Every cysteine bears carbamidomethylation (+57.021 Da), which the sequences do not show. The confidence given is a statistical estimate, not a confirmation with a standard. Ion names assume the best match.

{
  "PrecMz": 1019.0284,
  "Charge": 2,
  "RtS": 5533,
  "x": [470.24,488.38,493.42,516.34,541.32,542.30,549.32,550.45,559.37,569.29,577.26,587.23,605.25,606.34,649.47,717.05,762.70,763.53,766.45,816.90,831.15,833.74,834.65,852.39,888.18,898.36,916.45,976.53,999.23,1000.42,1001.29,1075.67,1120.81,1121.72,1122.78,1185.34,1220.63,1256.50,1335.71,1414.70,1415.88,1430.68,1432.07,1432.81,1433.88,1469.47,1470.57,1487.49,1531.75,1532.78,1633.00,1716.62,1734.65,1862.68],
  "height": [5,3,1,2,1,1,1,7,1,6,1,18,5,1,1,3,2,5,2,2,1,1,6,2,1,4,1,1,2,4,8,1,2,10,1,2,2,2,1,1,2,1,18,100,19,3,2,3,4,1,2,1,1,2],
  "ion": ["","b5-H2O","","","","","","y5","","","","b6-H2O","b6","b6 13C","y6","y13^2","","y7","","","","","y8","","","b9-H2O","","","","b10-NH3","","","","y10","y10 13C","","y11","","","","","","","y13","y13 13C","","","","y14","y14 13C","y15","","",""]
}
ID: EGFATVPDVTWANVGALQR[Label:13C(6)] 0.99
Chemical formula: C85[13C]6H139N25O28; Calculated mass: 2036.0423 Da; From protein: Ribosome biogenesis ATPase RIX7 (RIX7, Q07844); Species: Saccharomyces cerevisiae; Order not shown by the fragments: E1-A4, P7-D8, T10-W11, G15-R19

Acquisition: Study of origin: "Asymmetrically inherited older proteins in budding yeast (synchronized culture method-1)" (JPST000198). Origin (species): Saccharomyces cerevisiae. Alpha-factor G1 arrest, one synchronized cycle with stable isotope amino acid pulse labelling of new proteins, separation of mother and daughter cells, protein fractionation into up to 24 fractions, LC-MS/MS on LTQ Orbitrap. Sample details: material: mother cells; treatment: alpha-factor synchronization; time: one cell cycle after G1 release; fraction: fraction 2. Digested with trypsin. MS/MS acquired on LTQ Orbitrap. Low-resolution MS/MS; allow 0.5 m/z on fragment masses.